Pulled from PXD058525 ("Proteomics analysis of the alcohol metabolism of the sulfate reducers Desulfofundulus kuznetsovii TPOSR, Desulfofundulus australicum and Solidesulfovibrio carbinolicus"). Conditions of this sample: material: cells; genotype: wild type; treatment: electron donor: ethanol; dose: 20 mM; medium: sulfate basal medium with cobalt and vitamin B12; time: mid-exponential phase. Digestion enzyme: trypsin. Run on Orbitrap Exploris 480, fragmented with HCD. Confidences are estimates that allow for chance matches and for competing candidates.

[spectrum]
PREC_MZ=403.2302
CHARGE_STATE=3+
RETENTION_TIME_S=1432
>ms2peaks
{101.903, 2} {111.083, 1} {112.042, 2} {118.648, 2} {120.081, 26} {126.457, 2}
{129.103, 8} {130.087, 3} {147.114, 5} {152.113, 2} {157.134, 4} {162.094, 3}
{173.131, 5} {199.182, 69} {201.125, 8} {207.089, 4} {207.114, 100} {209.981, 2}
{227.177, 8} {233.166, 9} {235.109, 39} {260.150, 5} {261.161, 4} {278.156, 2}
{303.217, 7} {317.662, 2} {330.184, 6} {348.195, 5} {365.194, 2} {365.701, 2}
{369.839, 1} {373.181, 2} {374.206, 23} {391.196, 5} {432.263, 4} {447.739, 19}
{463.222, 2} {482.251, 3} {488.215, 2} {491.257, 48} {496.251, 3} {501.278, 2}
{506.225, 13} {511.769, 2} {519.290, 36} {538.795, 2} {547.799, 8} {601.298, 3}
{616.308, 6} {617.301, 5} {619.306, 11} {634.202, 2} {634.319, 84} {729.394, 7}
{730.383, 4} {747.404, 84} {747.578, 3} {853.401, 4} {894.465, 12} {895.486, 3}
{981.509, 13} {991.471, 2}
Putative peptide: LISFLDSERK, very high, 99%
Mods: none | Theoretical neutral mass: 1206.6608 Da | Share of listed intensity explained: 89% | Protein: GTPase Der (der, A0A4P6HIC9) | Residues: 282-291 | Order taken from the database: none
Fragment matches: 147.114 = y1 | 303.217 = y2 | 152.113 = y2^2 | 432.263 = y3 | 519.290 = y4 | 260.150 = y4^2 | 634.319 = y5 | 317.662 = y5^2 | 747.404 = y6 | 374.206 = y6^2 | 894.465 = y7 | 447.739 = y7^2 | 981.509 = y8 | 491.257 = y8^2 | 547.799 = y9^2 | 227.177 = b2 | 129.103 = y1-H2O | 130.087 = y1-NH3 | 501.278 = y4-H2O | 616.308 = y5-H2O | 617.301 = y5-NH3 | 729.394 = y6-H2O | 730.383 = y6-NH3 | 482.251 = y8-H2O^2 | 538.795 = y9-H2O^2 | 199.182 = a2 | 173.131 = int(IS-CO) | 201.125 = int(IS) | 207.114 = int(SF-CO) | 233.166 = int(FL-CO) | 235.109 = int(SF) | 261.161 = int(FL) | 330.184 = int(ISF-H2O) | 348.195 = int(ISF) | 463.222 = int(SFLD) | 488.215 = int(DSER) | 120.081 = immonium F